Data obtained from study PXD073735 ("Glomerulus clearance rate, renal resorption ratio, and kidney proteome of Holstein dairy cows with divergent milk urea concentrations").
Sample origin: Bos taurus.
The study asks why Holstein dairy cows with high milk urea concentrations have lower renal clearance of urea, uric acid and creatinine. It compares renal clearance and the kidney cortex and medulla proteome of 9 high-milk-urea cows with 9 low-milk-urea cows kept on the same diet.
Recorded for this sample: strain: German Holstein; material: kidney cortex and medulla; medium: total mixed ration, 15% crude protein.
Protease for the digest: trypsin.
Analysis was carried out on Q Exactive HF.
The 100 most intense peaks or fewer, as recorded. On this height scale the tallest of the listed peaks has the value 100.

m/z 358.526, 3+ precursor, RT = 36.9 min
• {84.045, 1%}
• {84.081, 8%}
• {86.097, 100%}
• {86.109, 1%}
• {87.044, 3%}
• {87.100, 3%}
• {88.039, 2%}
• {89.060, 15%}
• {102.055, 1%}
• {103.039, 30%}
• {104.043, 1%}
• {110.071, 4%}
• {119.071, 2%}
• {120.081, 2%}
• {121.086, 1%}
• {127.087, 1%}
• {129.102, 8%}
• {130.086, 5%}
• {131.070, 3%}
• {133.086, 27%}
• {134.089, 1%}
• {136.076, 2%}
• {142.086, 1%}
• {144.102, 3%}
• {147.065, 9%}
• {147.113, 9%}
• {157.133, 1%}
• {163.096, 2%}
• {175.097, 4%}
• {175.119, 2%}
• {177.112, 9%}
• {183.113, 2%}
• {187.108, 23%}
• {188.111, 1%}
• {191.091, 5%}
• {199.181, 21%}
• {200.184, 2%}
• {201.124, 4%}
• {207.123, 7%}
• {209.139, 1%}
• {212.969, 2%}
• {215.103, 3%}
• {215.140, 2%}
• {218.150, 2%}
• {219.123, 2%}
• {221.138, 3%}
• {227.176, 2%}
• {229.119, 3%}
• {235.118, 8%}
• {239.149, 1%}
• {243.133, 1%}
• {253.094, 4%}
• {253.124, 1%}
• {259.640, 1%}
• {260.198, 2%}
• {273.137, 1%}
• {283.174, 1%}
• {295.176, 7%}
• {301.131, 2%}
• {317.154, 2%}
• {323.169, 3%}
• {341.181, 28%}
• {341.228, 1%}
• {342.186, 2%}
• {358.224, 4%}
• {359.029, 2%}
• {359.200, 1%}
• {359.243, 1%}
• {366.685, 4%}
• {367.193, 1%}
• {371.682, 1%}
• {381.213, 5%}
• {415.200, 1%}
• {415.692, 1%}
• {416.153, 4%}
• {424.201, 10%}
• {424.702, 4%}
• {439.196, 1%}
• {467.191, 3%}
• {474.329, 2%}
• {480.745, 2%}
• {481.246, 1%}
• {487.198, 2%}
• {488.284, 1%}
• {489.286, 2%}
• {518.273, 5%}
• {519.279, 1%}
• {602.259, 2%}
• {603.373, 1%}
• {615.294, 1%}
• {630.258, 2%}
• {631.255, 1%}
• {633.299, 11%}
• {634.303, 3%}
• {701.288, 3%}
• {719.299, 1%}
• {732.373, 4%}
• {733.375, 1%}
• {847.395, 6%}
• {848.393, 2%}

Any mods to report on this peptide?
No modification to report.

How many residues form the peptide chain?
The peptide is 9 residues long.

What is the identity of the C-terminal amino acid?
K, lysine.

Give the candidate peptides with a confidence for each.
LIDVDHYAK
Estimated probability: 0.99
Also possible: none found

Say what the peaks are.
84.081,imm(K-NH3)
86.097,imm(L/I)
87.100,imm(L/I) 13C
88.039,imm(D)
110.071,imm(H)
129.102,y1-H2O+
130.086,y1-NH3+
136.076,imm(Y)
147.113,y1+
187.108,int. DV-CO
188.111,int. DV-CO 13C
199.181,a2+
200.184,a2+ 13C
201.124,y2-NH3+
215.103,int. DV
218.150,y2+
227.176,b2+
229.119,int. ID
253.094,int. DH
259.640,y4++
273.137,int. HY-CO
301.131,int. HY
317.154,y5++
366.685,y6++
381.213,y3+
415.200,y7-H2O++
415.692,y7-NH3++
424.201,y7++
424.702,y7++ 13C
467.191,int. DVDH
480.745,y8++
481.246,y8++ 13C
487.198,int. DHYA
518.273,y4+
519.279,y4+ 13C
615.294,y5-H2O+
633.299,y5+
634.303,y5+ 13C
732.373,y6+
733.375,y6+ 13C
847.395,y7+
848.393,y7+ 13C